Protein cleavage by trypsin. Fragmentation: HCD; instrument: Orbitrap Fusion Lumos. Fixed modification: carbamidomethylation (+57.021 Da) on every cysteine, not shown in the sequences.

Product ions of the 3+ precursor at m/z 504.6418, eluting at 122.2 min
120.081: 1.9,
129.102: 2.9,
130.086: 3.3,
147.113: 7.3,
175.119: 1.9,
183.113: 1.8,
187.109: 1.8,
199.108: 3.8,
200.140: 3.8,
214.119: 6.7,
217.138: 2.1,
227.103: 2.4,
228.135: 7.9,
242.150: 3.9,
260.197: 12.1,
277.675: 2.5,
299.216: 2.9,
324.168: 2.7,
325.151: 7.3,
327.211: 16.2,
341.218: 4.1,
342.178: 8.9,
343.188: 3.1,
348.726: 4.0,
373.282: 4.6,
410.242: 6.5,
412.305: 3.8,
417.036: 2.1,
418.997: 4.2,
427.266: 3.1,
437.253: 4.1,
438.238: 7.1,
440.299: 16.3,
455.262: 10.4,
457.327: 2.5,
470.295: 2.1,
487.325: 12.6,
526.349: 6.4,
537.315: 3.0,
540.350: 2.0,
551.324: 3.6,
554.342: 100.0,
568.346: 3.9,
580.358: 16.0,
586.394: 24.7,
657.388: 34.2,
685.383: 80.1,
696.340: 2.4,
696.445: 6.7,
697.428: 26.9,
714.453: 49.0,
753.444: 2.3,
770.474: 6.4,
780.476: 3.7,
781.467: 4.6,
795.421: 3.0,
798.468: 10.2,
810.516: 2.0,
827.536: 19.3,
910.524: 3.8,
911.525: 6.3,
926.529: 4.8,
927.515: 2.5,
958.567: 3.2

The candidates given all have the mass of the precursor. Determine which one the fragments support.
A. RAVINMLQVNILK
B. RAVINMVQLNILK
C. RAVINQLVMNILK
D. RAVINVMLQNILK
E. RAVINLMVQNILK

Choose A, RAVINMLQVNILK. Matched b and y ions stand at 14 for A, 12 for B, 9 for C, 9 for D and 11 for E.

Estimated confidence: 0.99
Marked peaks: 147.11 (y1) | 260.20 (y2) | 373.28 (y3) | 487.33 (y4) | 586.39 (y5) | 714.45 (y6) | 827.54 (y7) | 327.21 (b3) | 440.30 (b4) | 554.34 (b5) | 277.68 (b5²⁺) | 685.38 (b6) | 798.47 (b7) | 926.53 (b8) | 129.10 (y1-H2O) | 130.09 (y1-NH3) | 470.30 (y4-NH3) | 697.43 (y6-NH3) | 810.52 (y7-NH3) | 537.32 (b5-NH3) | 299.22 (a3) | 412.31 (a4) | 526.35 (a5) | 657.39 (a6) | 770.47 (a7) | 200.14 (int. IN-CO) | 214.12 (int. VN) | 228.14 (int. IN) | 242.15 (int. LQ) | 341.22 (int. LQV) | 342.18 (int. QVN) | 455.26 (int. LQVN)